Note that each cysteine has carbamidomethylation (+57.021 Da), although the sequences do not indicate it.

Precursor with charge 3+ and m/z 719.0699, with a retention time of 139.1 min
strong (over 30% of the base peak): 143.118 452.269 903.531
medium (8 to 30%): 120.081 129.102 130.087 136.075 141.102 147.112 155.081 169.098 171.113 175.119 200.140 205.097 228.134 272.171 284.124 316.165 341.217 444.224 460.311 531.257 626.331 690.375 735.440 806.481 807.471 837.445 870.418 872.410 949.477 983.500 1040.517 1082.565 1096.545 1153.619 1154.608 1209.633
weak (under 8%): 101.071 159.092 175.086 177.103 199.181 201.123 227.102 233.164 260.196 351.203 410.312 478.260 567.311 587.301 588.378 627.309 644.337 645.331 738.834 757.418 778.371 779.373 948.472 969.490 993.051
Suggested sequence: AVGPEITEKDLVPAFQSLLK (very high)
Monoisotopic mass: 2154.1936 Da
Precursor error: -2.7 ppm
Explained intensity: 62%
Backbone bonds with an ion: 12 of 19
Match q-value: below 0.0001
Protein match: Phosphatase PP2A regulatory subunit A/Splicing factor 3B subunit 1-like HEAT repeat domain-containing protein (DPMN_058194, A0A9D4C1Q3)
Precursor neutral mass: 2154.188 Da
Order not shown by the fragments: A1-V2, P4-I6, T7-D10, S17-L18
Explained peaks:
imm Q: 101.071
imm F: 120.081
y1-H2O: 129.102
y1-NH3: 130.087
internal PA-CO: 141.102
a2: 143.118
y1: 147.112
internal GP: 155.081
internal PA: 169.098
b2: 171.113
a3: 200.140
internal SL: 201.123
internal PE: 227.102
b3: 228.134
y2: 260.196
internal GPE: 284.124
internal PAF: 316.165
internal PAFQ: 444.224
y8²⁺: 452.269
y4: 460.311
internal PAFQS: 531.257
b6: 567.311
y5: 588.378
internal PAFQSL: 644.337
y6: 735.440
y7: 806.481
y8: 903.531
y18²⁺: 993.051
b10: 1040.517
b11: 1153.619

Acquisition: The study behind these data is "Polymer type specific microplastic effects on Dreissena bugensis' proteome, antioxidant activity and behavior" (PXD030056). Derived from Dreissena rostriformis bugensis. Recorded for this sample: material: digestive gland. For digestion, trypsin was used. MS/MS acquired on Q Exactive HF-X.